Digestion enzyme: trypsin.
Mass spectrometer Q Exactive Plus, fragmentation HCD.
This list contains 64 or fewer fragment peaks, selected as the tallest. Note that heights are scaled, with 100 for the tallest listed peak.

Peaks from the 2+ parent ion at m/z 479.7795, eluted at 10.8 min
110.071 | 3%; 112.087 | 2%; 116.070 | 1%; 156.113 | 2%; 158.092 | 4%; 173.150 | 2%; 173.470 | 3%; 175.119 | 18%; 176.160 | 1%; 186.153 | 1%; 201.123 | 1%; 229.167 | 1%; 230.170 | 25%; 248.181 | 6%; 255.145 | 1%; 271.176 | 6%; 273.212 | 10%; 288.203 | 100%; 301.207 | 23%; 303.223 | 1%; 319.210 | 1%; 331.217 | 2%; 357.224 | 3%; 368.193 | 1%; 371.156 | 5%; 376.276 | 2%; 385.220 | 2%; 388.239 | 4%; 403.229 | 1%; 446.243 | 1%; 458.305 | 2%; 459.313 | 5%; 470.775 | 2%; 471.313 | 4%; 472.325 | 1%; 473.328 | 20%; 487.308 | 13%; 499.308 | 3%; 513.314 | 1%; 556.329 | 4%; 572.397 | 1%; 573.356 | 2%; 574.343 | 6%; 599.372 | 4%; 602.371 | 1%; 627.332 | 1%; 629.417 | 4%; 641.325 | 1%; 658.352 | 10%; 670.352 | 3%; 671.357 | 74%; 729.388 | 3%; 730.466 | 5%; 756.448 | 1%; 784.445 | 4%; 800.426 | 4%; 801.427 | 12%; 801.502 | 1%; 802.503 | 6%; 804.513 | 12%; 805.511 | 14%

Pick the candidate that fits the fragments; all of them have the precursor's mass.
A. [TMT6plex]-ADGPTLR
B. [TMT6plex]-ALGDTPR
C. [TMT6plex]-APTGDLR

The answer is C. The counts of b and y ions that match are 6 for A, 5 for B and 9 for C.

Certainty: almost certain
Annotated peaks: Imm-R-NH3 = 112.09 | y1-NH3 = 158.09 | y1 = 175.12 | whole tag = 230.17 | y2-NH3 = 271.18 | a1 = 273.21 | y2 = 288.20 | b1 = 301.21 | internal PTGD = 371.16 | y3-H2O = 385.22 | y3 = 403.23 | precursor-H2O++ = 470.78 | a3 = 471.31 | b3 = 499.31 | b4 = 556.33 | y6-NH3 = 641.33 | y6 = 658.35 | b5 = 671.36 | a6 = 756.45 | b6 = 784.45